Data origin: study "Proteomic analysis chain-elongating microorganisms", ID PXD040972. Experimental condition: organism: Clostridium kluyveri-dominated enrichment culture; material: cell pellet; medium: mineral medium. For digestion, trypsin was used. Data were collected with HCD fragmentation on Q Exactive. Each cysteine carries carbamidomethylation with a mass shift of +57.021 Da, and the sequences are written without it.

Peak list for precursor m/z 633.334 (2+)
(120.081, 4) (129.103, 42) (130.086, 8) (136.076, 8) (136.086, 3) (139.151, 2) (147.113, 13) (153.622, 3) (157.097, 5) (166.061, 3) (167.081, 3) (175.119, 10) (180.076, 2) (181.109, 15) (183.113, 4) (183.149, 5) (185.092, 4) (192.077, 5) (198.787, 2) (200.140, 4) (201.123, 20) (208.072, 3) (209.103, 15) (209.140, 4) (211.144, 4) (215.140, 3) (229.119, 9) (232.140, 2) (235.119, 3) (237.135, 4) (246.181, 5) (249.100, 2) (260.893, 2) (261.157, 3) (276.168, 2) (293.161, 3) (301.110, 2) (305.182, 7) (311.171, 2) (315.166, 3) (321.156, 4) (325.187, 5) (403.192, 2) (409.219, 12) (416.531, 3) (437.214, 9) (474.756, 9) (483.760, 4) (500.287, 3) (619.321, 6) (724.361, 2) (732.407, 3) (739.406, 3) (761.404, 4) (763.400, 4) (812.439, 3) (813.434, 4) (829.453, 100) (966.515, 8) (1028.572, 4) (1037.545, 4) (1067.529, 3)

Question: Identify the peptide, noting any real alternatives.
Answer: DIAHPINTQTR
Posterior probability: 99%

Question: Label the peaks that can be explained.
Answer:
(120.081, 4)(?) (129.103, 42)(?) (130.086, 8)(?) (136.076, 8)(?) (136.086, 3)(?) (139.151, 2)(?) (147.113, 13)(?) (153.622, 3)(?) (157.097, 5)(?) (166.061, 3)(?) (167.081, 3)(?) (175.119, 10)(y1+) (180.076, 2)(?) (181.109, 15)(internal-AH-CO) (183.113, 4)(?) (183.149, 5)(internal-PI-CO) (185.092, 4)(?) (192.077, 5)(?) (198.787, 2)(?) (200.140, 4)(?) (201.123, 20)(a2+) (208.072, 3)(?) (209.103, 15)(internal-AH) (209.140, 4)(?) (211.144, 4)(internal-PI) (215.140, 3)(?) (229.119, 9)(b2+) (232.140, 2)(?) (235.119, 3)(internal-HP) (237.135, 4)(?) (246.181, 5)(?) (249.100, 2)(?) (260.893, 2)(?) (261.157, 3)(?) (276.168, 2)(y2+) (293.161, 3)(?) (301.110, 2)(?) (305.182, 7)(?) (311.171, 2)(?) (315.166, 3)(?) (321.156, 4)(?) (325.187, 5)(internal-PIN) (403.192, 2)(?) (409.219, 12)(a4+) (416.531, 3)(?) (437.214, 9)(b4+) (474.756, 9)(y8-H2O++) (483.760, 4)(y8++) (500.287, 3)(?) (619.321, 6)(y5+) (724.361, 2)(?) (732.407, 3)(y6+) (739.406, 3)(?) (761.404, 4)(b7+) (763.400, 4)(?) (812.439, 3)(y7-NH3+) (813.434, 4)(?) (829.453, 100)(y7+) (966.515, 8)(y8+) (1028.572, 4)(?) (1037.545, 4)(y9+) (1067.529, 3)(?)

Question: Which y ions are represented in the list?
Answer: y1, y2, y5, y6, y7, y8 and y9.

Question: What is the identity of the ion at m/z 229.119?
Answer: The peak at m/z 229.119 is assigned to b2+, which represents the first 2 residues (DI), charge 1+.

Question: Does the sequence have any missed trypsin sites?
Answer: No missed sites.